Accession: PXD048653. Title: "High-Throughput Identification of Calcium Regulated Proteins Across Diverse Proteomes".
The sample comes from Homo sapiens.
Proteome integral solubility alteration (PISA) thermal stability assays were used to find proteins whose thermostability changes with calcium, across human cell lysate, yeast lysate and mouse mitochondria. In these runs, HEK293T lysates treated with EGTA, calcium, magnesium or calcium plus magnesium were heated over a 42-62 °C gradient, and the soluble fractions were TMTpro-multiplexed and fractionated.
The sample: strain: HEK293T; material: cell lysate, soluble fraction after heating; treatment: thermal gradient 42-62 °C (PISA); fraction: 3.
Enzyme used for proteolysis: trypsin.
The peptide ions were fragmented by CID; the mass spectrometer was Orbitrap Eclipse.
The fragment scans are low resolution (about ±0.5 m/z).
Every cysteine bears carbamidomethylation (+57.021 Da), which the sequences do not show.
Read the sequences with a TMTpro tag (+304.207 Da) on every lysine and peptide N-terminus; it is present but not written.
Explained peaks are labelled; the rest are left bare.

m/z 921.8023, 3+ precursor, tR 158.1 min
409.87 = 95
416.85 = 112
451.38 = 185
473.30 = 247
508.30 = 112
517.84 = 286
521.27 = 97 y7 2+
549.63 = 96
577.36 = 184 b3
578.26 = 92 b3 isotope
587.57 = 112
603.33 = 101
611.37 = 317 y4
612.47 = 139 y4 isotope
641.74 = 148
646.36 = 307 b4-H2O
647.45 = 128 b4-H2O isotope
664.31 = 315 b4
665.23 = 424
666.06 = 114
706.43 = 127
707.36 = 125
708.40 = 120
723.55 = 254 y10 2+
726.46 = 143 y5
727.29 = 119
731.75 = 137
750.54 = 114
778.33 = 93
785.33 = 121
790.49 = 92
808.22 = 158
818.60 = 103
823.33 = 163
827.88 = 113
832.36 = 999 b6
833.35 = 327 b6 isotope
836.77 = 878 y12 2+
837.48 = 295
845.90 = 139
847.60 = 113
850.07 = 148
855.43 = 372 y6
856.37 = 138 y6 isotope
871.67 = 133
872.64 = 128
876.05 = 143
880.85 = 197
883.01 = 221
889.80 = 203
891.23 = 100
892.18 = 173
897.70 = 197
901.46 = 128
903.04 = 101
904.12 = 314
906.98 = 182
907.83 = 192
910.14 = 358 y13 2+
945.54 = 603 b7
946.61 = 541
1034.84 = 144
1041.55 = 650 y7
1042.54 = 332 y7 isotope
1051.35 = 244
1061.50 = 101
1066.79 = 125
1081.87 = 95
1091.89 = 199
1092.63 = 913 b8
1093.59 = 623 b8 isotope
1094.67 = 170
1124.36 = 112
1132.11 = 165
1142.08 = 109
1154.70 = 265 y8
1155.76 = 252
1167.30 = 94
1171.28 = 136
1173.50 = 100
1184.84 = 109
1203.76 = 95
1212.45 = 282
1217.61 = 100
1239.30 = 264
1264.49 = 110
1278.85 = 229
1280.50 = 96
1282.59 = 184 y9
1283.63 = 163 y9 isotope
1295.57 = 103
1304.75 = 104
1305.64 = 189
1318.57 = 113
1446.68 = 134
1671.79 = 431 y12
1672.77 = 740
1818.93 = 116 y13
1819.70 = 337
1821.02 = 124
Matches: {"SNASPAIFPEYQLWEDHWIR": "99%"}
Formula: C123[13C]7H184N30[15N]2O35
Monoisotopic mass: 2762.3777 Da
Share of listed intensity explained: 43%
Bonds covered: 12 of 19
Source protein: Transformation/transcription domain-associated protein (TRRAP, Q9Y4A5)
Protein positions: 2807-2826
Order not shown by the fragments: S1-A3, P5-A6, P9-E10, H17-R20